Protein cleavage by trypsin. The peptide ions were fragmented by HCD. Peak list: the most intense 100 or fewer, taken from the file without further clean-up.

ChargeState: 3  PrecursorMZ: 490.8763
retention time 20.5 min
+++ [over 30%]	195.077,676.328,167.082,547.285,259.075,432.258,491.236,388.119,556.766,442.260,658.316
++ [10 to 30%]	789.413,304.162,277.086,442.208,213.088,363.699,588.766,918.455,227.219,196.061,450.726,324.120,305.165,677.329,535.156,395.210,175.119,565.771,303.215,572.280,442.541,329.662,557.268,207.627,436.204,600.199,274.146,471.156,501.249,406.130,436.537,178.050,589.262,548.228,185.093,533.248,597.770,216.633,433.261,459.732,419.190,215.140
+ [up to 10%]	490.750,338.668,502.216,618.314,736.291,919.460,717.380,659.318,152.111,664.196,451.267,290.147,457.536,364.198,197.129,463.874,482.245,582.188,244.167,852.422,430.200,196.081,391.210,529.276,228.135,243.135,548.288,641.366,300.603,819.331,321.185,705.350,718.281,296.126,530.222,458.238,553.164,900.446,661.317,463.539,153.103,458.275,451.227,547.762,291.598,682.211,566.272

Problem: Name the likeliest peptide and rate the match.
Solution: EM(ox)EM(ox)ELEDERK
How sure: secure

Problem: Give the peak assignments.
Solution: 152.11 = y2++ | 207.63 = y3-H2O++ | 213.09 = b2-CH4SO | 215.14 = EL-CO internal | 216.63 = y3++ | 243.14 = EL internal | 259.08 = b2-H2O | 274.15 = y4++ | 277.09 = b2 | 303.22 = y2 | 329.66 = y5-H2O++ | 338.67 = y5++ | 388.12 = b3-H2O | 395.21 = y6++ | 406.13 = b3 | 432.26 = y3 | 433.26 = y3 isotope | 450.73 = y7-H2O++ | 451.23 = y7-H2O++ isotope | 459.73 = y7++ | 501.25 = y8-CH4SO++ | 529.28 = y4-H2O | 530.22 = EDER internal | 533.25 = y8++ | 535.16 = b4-H2O | 547.29 = y4 | 548.29 = y4 isotope | 553.16 = b4 | 565.77 = y9-CH4SO++ | 566.27 = y9-CH4SO++ isotope | 588.77 = y9-H2O++ | 589.26 = y9-H2O++ isotope | 597.77 = y9++ | 658.32 = y5-H2O | 659.32 = y5-H2O isotope | 664.20 = b5-H2O | 676.33 = y5 | 677.33 = y5 isotope | 682.21 = b5 | 789.41 = y6 | 900.45 = y7-H2O | 918.46 = y7 | 919.46 = y7 isotope

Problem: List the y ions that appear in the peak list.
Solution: y2, y3, y4, y5, y6, y7, y8 and y9.

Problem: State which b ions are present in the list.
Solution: b2, b3, b4 and b5.